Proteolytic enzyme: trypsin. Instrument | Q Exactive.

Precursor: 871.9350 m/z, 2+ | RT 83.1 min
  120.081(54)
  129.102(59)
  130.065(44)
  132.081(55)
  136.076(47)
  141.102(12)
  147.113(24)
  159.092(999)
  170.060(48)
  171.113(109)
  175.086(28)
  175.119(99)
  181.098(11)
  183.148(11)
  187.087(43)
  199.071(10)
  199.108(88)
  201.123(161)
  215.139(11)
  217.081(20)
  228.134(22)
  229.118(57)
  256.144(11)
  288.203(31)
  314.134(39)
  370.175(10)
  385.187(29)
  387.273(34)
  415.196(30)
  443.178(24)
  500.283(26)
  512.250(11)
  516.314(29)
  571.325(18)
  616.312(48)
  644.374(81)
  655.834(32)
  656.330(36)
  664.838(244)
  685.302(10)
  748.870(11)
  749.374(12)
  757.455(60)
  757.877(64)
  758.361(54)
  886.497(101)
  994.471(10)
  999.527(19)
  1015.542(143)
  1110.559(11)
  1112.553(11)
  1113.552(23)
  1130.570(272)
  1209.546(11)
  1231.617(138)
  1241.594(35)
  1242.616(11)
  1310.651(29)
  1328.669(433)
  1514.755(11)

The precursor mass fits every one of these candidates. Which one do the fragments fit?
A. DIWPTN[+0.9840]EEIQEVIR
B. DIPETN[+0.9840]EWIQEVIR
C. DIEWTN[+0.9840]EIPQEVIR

A
Looking at matched b and y ions, we get 18 for A, 9 for B and 8 for C.

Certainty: 99%
Peak assignments: 159.092 = immonium W, 171.113 = internal-PT-CO, 175.119 = y1, 181.098 = internal-PT-H2O, 199.071 = internal-TN[+0.9840]-H2O, 199.108 = internal-PT, 201.123 = a2, 217.081 = internal-TN[+0.9840], 229.118 = b2, 288.203 = y2, 314.134 = internal-PTN[+0.9840], 385.187 = internal-WPT, 387.273 = y3, 415.196 = b3, 443.178 = internal-PTN[+0.9840]E, 512.250 = b4, 516.314 = y4, 616.312 = y10^2+, 644.374 = y5, 655.834 = y11-H2O^2+, 656.330 = y11-NH3^2+, 664.838 = y11^2+, 685.302 = internal-PTN[+0.9840]EEI, 748.870 = y12-H2O^2+, 749.374 = y12-H2O^2+ 13C, 757.455 = y6, 757.877 = y12^2+, 886.497 = y7, 1015.542 = y8, 1112.553 = y9-H2O, 1113.552 = y9-NH3, 1130.570 = y9, 1209.546 = b10-H2O, 1231.617 = y10, 1310.651 = y11-H2O, 1328.669 = y11, 1514.755 = y12